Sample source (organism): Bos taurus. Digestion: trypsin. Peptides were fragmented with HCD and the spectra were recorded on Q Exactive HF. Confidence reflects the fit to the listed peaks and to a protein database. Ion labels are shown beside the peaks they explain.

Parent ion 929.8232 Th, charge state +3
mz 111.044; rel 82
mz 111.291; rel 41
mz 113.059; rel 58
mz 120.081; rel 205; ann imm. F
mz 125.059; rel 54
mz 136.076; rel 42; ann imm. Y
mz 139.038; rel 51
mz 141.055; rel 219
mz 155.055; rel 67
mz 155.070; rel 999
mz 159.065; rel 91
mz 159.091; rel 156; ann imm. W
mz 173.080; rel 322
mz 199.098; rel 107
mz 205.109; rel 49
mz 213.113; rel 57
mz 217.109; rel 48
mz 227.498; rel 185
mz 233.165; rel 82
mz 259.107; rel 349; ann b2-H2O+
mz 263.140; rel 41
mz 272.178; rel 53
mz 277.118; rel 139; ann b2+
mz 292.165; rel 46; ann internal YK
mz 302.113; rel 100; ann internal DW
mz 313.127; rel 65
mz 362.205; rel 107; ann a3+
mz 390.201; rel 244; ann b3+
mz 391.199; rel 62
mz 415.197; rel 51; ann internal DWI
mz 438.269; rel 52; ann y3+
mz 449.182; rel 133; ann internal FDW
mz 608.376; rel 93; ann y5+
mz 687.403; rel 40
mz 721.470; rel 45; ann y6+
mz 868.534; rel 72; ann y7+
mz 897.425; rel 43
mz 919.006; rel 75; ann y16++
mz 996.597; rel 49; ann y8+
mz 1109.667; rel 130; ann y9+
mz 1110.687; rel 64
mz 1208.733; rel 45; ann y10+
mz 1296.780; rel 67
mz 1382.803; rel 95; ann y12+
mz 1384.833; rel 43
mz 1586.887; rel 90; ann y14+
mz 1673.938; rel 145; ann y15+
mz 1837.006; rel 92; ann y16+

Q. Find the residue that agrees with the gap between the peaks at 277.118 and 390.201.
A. The step is 113.083; leucine or isoleucine (L/I) has residue mass 113.084 and matches it.

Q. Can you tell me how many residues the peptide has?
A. The peptide has 23 residues.

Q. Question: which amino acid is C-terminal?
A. The residue is lysine (K).

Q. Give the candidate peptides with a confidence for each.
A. {"[Acetyl]-SFIFDWIYSGFSSVLQFLGLYKK": 0.99}

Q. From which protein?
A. Small COPII coat GTPase SAR1B (SAR1B, Q3T0T7), residues 2 to 24.

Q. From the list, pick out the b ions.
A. b2 and b3.

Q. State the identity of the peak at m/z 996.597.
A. m/z 996.597 is labelled y8+, which refers to the last 8 residues (QFLGLYKK), charge 1+.

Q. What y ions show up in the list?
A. y3, y5, y6, y7, y8, y9, y10, y12, y14, y15 and y16.